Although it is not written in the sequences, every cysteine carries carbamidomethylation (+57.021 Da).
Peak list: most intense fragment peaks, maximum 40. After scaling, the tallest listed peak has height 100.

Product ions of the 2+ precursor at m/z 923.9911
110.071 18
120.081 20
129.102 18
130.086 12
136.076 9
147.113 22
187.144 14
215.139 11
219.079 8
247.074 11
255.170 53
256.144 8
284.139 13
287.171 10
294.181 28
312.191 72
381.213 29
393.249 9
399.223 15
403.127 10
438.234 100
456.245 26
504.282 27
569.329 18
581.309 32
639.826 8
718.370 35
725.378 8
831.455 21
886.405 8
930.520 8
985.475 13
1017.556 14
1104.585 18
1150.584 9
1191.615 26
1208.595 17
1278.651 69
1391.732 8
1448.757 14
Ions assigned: [(147.113, "y1"), (294.181, "y2"), (393.249, "y3"), (581.309, "y5"), (718.370, "y6"), (831.455, "y7"), (930.520, "y8"), (1017.556, "y9"), (1104.585, "y10"), (1191.615, "y11"), (1278.651, "y12"), (639.826, "y12++"), (1391.732, "y13"), (1448.757, "y14"), (255.170, "b2"), (312.191, "b3"), (399.223, "b4"), (456.245, "b5"), (569.329, "b6"), (129.102, "y1-H2O"), (130.086, "y1-NH3"), (381.213, "b4-H2O"), (438.234, "b5-H2O"), (725.378, "b8-H2O"), (110.071, "H immonium"), (120.081, "F immonium")]
Interpretation: [Formyl]-ILGSGISSSSVLHGMVFK
Chance of being right: 90%
Lower-ranked matches: n/a
Theoretical neutral mass: 1845.9659 Da | Intensity explained: 81% | Cleavages seen: 15 of 17 | Organism: Homo sapiens | Observed mass: 1845.968 Da | Order not shown by the fragments: I1-L2, G14-M15

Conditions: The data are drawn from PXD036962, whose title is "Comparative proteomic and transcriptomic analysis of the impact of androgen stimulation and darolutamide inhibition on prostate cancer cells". The sample comes from Homo sapiens. Proteolysis: trypsin. Instrument: Q Exactive Plus, HCD.